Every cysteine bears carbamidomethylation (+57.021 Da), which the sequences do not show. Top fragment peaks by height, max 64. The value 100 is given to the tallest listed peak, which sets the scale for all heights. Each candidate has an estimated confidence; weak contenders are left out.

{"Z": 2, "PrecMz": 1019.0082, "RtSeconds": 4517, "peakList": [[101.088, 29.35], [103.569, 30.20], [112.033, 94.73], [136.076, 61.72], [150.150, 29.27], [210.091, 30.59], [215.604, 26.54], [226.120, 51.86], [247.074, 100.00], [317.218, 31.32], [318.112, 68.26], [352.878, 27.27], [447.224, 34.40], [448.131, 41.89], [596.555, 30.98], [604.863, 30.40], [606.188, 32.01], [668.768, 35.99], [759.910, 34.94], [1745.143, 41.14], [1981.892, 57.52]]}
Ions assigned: 247.074: b2, 318.112: b3, 136.076: Y immonium, 317.218: y3
Suggested sequence: MDAYTPQLLDEGLAAMIGK (possible, 60%)
Observed mass: 2036.002 Da

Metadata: The sample: organism: Treponema pedis; material: cell pellet. Protease used: trypsin. Measurements were performed with Q Exactive as the instrument.